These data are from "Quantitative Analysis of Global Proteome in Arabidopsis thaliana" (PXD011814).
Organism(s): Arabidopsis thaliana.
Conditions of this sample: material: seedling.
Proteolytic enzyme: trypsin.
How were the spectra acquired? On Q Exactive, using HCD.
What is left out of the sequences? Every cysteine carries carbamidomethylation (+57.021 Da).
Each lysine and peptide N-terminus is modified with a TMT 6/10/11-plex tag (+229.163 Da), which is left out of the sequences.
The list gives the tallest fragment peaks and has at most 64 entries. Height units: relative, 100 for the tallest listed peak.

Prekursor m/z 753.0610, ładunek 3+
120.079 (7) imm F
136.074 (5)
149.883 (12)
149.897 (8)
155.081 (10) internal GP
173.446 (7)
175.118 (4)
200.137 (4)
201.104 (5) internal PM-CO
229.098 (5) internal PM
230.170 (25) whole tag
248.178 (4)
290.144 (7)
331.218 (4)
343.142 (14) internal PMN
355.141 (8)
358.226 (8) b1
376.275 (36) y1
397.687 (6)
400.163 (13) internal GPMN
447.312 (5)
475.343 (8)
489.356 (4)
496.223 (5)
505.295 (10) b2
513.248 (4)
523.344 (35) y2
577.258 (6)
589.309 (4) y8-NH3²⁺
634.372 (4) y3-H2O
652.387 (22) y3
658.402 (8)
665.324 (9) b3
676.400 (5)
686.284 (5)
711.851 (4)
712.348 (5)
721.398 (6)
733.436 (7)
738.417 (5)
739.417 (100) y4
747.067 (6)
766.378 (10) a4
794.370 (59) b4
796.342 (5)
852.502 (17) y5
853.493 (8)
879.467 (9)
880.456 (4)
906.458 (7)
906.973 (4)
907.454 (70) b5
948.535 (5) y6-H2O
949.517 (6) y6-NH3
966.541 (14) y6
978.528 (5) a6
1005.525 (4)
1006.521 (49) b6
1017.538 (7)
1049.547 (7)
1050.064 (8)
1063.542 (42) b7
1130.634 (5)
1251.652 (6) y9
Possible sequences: {"QFCELVGPMNISEFK": "secure"}
Modified residues: only the fixed ones
Chemical formula: C96[13C]8H163N21[15N]2O28S2
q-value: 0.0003
Observed mass: 2256.161 Da